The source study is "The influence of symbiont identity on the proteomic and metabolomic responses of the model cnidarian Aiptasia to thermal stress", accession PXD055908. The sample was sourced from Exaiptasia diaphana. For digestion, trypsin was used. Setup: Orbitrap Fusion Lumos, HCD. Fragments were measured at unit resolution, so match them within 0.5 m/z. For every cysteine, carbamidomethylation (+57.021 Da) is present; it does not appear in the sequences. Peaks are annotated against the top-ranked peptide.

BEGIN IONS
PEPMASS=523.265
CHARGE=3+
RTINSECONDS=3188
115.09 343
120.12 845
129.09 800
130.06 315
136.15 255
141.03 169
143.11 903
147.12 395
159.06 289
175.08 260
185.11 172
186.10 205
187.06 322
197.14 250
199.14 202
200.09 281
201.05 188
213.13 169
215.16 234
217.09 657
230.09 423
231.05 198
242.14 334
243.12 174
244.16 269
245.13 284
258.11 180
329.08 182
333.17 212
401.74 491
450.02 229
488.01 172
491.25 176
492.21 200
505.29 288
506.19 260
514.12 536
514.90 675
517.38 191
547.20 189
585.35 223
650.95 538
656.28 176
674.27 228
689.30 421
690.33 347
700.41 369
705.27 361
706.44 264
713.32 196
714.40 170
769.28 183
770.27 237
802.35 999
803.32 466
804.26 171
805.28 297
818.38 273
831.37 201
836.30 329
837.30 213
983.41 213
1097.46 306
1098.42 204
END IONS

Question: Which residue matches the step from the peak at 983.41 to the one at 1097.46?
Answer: Peak-to-peak difference 114.05; matches asparagine (N), residue mass 114.04.

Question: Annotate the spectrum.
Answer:
m/z 147.12: y1
m/z 689.30: y6
m/z 836.30: y7
m/z 983.41: y8
m/z 492.21: y8^2
m/z 1097.46: y9
m/z 656.28: y11^2
m/z 713.32: y12^2
m/z 143.11: b2
m/z 585.35: b6
m/z 129.09: y1-H2O
m/z 115.09: a2
m/z 230.09: a3
m/z 258.11: b3 or y2-NH3
m/z 120.12: Imm-F
m/z 837.30: y7 13C
m/z 1098.42: y9 13C

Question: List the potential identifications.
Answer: AADNVNFFGDEIKK
Confidence: almost certain

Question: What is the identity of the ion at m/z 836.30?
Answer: Ion: y7. m/z: 836.30. Corresponds to the last 7 residues (FGDEIKK), charge 1+.

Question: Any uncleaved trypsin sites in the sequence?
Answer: 1 found, after K13.

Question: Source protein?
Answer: procollagen-proline 4-dioxygenase (A0A913YFL1), residues 250 to 263.

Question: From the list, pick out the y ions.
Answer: y1, y6, y7, y8, y9, y11 and y12.